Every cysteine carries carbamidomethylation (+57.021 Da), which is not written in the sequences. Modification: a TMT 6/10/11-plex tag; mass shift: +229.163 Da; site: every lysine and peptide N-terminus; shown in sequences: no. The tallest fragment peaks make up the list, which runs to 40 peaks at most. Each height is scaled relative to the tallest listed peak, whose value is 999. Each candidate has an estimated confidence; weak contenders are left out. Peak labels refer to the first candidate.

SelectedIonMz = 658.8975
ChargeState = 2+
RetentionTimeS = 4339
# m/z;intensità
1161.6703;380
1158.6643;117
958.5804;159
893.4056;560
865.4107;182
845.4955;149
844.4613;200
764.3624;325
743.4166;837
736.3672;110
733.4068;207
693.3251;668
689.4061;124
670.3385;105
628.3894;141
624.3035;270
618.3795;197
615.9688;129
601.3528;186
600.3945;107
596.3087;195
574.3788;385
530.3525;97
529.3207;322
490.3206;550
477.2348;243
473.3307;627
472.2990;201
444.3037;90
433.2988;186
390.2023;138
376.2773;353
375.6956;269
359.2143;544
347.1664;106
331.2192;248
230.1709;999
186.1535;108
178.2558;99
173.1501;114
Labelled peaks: y1 at 376.2773 | y2 at 473.3307 | y3 at 574.3788 | y4 at 689.4061 | y6 at 845.4955 | y7 at 958.5804 | b1 at 359.2143 | b2 at 472.2990 | b3 at 529.3207 | b4 at 628.3894 | b5 at 743.4166 | b6 at 844.4613 | a1 at 331.2192 | a2 at 444.3037 | a4 at 600.3945 | intact tag at 230.1709
Top hit: ELGVDTPK
Estimated probability: 99%
Other contenders: none
Modified residues: only the fixed ones
Molecular formula: C53[13C]8H103N11[15N]2O18
Monoisotopic mass: 1315.7753 Da
Bonds covered: 7 of 7
From protein: Carbon monoxide dehydrogenase (Dhaf_2798, B8FXA3)
Residues: 564-571
Organism: Desulfitobacterium hafniense
Stretches of unproven order: none

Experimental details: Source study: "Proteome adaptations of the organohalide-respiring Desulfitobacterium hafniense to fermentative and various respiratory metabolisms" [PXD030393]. The sample was taken from Desulfitobacterium hafniense DCB-2. Sample details: strain: DCB-2; material: cells; extract: OFF-Gel peptide fraction; fraction: 02. The protein sample was treated with trypsin for digestion. The measurements used Orbitrap Fusion Lumos as the mass spectrometer and HCD for fragmentation.